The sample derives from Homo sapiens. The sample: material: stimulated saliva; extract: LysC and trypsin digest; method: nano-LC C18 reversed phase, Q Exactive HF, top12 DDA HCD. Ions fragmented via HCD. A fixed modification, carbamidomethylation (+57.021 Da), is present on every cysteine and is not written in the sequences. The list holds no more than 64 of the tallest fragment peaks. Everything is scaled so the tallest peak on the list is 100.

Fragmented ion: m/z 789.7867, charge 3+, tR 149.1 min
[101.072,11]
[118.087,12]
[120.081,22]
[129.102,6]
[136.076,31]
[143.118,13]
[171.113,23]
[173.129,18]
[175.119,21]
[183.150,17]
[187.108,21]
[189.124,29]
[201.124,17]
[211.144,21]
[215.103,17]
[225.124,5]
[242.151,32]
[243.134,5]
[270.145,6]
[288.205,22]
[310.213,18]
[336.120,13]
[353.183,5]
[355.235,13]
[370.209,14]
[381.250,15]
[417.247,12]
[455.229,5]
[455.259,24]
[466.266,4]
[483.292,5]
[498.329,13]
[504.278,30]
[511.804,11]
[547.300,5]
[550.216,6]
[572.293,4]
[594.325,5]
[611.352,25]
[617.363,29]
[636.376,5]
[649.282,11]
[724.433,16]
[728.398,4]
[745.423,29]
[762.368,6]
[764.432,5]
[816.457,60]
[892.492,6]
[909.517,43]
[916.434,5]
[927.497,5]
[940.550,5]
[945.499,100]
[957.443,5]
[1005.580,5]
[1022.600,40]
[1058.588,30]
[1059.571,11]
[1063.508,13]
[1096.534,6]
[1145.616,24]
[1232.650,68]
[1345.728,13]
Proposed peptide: LQLQQIQGLISSIEAQLSELR, 0.90
PTMs: none
Chemical formula: C103H179N29O34
Precursor mass error: +9.0 ppm
Source protein: Keratin, type I cytoskeletal 13 (KRT13, P13646)
Position in protein: 358-378
Order not shown by the fragments: L1-Q2, Q7-G8
Labelled peaks: 945.499 y8, 1232.650 y11, 816.457 y7, 909.517 b8, 1022.600 b9, 242.151 b2, 1058.588 y9, 504.278 y4, 745.423 y6, 617.363 y5, 611.352 b5, 1145.616 y10, 171.113 int. GL, 288.205 y2, 175.119 y1, 173.129 int. IS-CO, 201.124 int. IS, 724.433 b6, 370.209 int. QLQ, 355.235 b3, 143.118 int. GL-CO, 1345.728 y12, 417.247 y3, 101.072 imm(Q), 892.492 b8-NH3, 243.134 int. IE, 1005.580 b9-NH3, 225.124 b2-NH3, 927.497 y8-H2O, 594.325 b5-NH3, 483.292 b4, 728.398 y6-NH3, 466.266 b4-NH3